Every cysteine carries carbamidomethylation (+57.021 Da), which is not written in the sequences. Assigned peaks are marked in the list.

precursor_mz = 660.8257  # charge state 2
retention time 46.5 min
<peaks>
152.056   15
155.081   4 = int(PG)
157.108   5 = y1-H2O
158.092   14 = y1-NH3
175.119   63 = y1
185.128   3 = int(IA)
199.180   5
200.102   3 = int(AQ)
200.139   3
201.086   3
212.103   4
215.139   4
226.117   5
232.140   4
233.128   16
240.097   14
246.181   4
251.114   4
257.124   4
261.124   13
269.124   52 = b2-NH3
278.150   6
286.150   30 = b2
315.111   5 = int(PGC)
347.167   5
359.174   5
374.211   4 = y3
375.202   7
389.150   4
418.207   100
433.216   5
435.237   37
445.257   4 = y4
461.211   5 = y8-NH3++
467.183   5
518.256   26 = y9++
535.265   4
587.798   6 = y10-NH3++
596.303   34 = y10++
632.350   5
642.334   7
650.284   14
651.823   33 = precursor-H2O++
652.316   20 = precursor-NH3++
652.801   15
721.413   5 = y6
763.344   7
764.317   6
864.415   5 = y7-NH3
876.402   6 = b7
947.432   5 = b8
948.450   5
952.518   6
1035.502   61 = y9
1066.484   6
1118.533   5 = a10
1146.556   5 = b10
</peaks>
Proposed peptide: ERPGCYIAQAR 98%
Calculated monoisotopic mass: 1319.6405 Da; Precursor error: -2.7 ppm; Intensity explained: 54%; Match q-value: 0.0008; From protein: Hemolysin, putative (SPOA0009, Q5LLL1); Protein positions: 209-219; Observed mass: 1319.637 Da; Residues whose order the peaks leave open: P3-C5, Y6-I7, Q9-A10

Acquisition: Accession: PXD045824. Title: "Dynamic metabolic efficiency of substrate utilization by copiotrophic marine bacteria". The study covers Alteromonas macleodii and Ruegeria pomeroyi DSS-3. Enzyme used for proteolysis: trypsin. These spectra were measured on Orbitrap Fusion.